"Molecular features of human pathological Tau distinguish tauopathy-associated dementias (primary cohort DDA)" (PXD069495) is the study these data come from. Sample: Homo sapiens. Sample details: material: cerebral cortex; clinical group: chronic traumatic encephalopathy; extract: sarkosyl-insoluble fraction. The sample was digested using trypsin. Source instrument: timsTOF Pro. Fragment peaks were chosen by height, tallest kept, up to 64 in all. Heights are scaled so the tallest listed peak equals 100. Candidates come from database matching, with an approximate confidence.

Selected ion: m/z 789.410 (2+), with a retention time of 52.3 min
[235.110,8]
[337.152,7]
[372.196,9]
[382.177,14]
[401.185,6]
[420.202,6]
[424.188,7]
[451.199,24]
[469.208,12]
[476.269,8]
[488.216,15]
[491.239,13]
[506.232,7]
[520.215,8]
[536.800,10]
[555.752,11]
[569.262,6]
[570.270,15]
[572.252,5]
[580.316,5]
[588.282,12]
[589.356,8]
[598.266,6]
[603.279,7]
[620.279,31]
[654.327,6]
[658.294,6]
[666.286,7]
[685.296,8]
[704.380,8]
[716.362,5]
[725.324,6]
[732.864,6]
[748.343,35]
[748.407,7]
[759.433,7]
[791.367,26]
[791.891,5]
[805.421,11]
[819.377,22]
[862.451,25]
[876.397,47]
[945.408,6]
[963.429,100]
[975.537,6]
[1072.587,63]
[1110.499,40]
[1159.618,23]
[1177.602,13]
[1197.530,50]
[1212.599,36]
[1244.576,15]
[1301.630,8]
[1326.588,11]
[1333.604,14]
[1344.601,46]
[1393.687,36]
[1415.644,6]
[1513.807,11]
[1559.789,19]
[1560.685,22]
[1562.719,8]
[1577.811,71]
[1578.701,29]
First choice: LASM[+15.9949]SPIGTDLETVK (0.99)
Formula: C67H116N16O25S; Calculated mass: 1576.8018 Da; Share of listed intensity explained: 28%; Organism: Homo sapiens; Measured neutral mass: 1576.805 Da
Fragment ions:
476.269 y4
589.356 y5
704.380 y6
805.421 y7
862.451 y8
975.537 y9
1072.587 y10
536.800 y10++
1159.618 y11
580.316 y11++
1393.687 y13
732.864 y14++
506.232 b5
603.279 b6
716.362 b7
401.185 b4-H2O
488.216 b5-H2O
1577.811 prec